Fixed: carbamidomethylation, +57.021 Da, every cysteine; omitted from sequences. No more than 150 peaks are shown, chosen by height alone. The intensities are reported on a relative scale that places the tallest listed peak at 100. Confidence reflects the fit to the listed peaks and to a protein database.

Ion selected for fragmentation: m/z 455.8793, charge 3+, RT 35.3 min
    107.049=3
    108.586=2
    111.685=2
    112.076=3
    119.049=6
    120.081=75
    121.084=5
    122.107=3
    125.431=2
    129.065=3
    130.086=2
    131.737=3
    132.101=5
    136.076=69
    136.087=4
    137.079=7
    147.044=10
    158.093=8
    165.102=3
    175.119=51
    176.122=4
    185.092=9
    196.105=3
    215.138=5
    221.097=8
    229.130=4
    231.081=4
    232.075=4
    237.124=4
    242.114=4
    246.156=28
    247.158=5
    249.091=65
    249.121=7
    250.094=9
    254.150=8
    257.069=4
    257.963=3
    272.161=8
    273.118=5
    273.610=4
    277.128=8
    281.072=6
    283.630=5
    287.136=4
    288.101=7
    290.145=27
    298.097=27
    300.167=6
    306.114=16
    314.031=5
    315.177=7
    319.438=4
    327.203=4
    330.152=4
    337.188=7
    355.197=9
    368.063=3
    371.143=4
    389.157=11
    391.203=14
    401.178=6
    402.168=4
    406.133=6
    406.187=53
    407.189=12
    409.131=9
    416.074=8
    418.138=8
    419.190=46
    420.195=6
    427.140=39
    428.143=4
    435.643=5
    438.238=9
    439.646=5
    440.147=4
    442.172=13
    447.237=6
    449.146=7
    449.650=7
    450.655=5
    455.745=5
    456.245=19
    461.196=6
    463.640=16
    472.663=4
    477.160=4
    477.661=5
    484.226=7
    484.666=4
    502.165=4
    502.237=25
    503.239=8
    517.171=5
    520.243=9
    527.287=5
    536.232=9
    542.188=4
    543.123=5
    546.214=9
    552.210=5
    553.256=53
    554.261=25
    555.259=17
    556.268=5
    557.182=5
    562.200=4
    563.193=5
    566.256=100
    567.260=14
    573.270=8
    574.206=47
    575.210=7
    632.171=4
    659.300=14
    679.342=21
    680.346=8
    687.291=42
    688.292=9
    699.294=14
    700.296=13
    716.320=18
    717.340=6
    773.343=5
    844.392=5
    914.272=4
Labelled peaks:
y1 +R	175.119
y2 +D	290.145
y3 +E	419.190
y4 +F	566.256
y4 2+	283.630
y5 +I	679.342
b2 +CH	298.097
b3 +E	427.140
b4 +F	574.206
b5 +L	687.291
y1-NH3	158.093
y2-NH3	273.118
y3-H2O	401.178
b3-H2O	409.131
a4	546.214
a5	659.300
Imm-F	120.081
Imm-F isotope	121.084
y1 isotope	176.122
y3 isotope	420.195
b3 isotope	428.143
y4 isotope	567.260
b4 isotope	575.210
y5 isotope	680.346
b5 isotope	688.292
Shortlist:
1) CHEFLIFEDR [0.99]
Formula: C61H88N16O18S; Source protein: Uridine 5'-monophosphate synthase (UMPS, P11172); Protein positions: 304-313; Taxon: Homo sapiens; Order not shown by the fragments: C1-H2

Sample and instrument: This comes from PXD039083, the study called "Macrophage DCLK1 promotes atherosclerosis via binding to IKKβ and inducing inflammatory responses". The biological material was derived from Homo sapiens. The study asks how macrophage DCLK1 promotes atherosclerosis. Proteins binding DCLK1 were identified by anti-Flag co-immunoprecipitation from 293T cells transfected with Flag-DCLK1, with IgG as negative control, followed by LC-MS/MS. Sample details: strain: HEK293T; material: cell lysate immunoprecipitate; genotype: Flag-DCLK1 overexpression; extract: co-immunoprecipitation. Peptides were produced with trypsin as the protease. Acquired on Q Exactive Plus with HCD.